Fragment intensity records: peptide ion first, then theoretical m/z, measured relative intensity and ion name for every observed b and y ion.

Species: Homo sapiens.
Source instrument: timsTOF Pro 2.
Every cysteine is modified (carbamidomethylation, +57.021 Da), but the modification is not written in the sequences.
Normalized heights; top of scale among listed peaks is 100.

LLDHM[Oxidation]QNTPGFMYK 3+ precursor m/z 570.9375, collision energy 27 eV
227.175 69 b(2)
313.652 69 b(5)++
342.202 32 b(3)
371.683 35 y(6)++
422.207 56 y(7)++
434.703 100 b(7)++
479.261 14 b(4)
485.227 87 b(8)++
645.307 31 y(5)
742.359 44 y(6)
742.818 14 y(12)++
799.361 65 y(13)++
843.407 13 y(7)
868.398 36 b(7)
957.450 29 y(8)
969.446 31 b(8)
1085.508 13 y(9)

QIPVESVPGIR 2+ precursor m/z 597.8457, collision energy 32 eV
242.150 52 b(2)
288.203 36 y(2)
345.224 20 y(3)
442.277 46 y(4)
541.346 76 y(5)
628.378 67 y(6)
757.420 65 y(7)
856.489 50 y(8)
953.541 100 y(9)

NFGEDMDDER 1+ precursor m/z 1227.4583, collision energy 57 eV
304.162 100 y(2)
319.140 33 b(3)
419.188 67 y(3)
448.183 54 b(4)
534.215 9 y(4)
563.210 28 b(5)
665.256 38 y(5)
780.283 36 y(6)
924.304 19 b(8)

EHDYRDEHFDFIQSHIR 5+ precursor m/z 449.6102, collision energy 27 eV
288.203 44 y(2)
382.136 62 b(3)
425.262 58 y(3)
512.294 100 y(4)
640.353 69 y(5)
650.333 38 y(10)++
672.766 50 b(10)++
753.437 51 y(6)

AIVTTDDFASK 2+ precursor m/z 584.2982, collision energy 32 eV
234.145 38 y(2)
284.197 51 b(3)
305.182 81 y(3)
385.245 47 b(4)
452.250 100 y(4)
567.277 45 y(5)
682.304 47 y(6)
783.352 92 y(7)
884.400 88 y(8)
983.468 99 y(9)
1021.484 26 b(10)

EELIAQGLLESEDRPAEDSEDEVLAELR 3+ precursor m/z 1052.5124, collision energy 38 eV
259.092 65 b(2)
288.203 57 y(2)
372.177 76 b(3)
417.246 40 y(3)
485.261 47 b(4)
488.283 37 y(4)
556.298 85 b(5)
601.367 50 y(5)
684.356 66 b(6)
702.828 38 y(12)++
741.378 34 b(7)
792.399 100 b(14)++
829.478 31 y(7)
854.462 37 b(8)
940.965 34 b(17)++
1030.474 44 y(18)++
1094.996 65 y(19)++
1151.538 78 y(20)++
1183.620 51 b(11)
1236.590 37 y(22)++
1336.138 43 y(24)++

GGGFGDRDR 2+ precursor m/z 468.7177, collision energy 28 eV
290.146 100 y(2)
319.140 20 b(4)
446.247 70 y(3)
491.188 89 b(6)
561.274 17 y(4)
618.295 41 y(5)
762.317 76 b(8)

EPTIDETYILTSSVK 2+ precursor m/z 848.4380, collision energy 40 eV
227.103 29 b(2)
246.181 38 y(2)
328.150 6 b(3)
333.213 15 y(3)
420.245 45 y(4)
441.234 59 b(4)
521.293 59 y(5)
556.261 14 b(5)
634.377 100 y(6)
685.304 24 b(6)
747.461 30 y(7)
786.352 13 b(7)
910.524 31 y(8)
1011.572 32 y(9)
1140.615 19 y(10)
1255.642 34 y(11)
1363.663 20 b(12)

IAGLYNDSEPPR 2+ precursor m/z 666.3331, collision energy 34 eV
242.150 53 b(3)
369.224 38 y(3)
498.267 10 y(4)
518.297 9 b(5)
585.299 19 y(5)
700.326 56 y(6)
814.369 100 y(7)
977.432 44 y(8)
1147.538 23 y(10)

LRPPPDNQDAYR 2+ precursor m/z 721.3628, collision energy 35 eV
270.192 100 b(2)
409.219 49 y(3)
676.378 52 b(6)
766.348 33 y(6)
918.479 62 b(8)
978.428 44 y(8)
1267.607 16 b(11)

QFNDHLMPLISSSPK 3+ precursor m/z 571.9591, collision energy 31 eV
244.166 19 y(2)
276.134 40 b(2)
321.635 12 b(5)++
331.198 39 y(3)
378.177 55 b(6)++
414.745 51 y(8)++
418.230 40 y(4)
443.697 44 b(7)++
480.265 79 y(9)++
505.204 22 b(4)
505.262 100 y(5)
605.337 50 y(11)++
618.346 35 y(6)
642.263 46 b(5)
662.850 28 y(12)++
719.872 37 y(13)++
731.430 22 y(7)
755.347 11 b(6)
784.382 32 b(14)++
793.406 38 y(14)++
828.483 29 y(8)

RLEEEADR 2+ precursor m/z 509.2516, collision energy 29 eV
361.183 16 y(3)
399.235 72 b(3)
490.226 32 y(4)
528.278 82 b(4)
619.268 36 y(5)
657.320 54 b(5)
728.357 43 b(6)
748.311 72 y(6)
843.384 100 b(7)
861.395 82 y(7)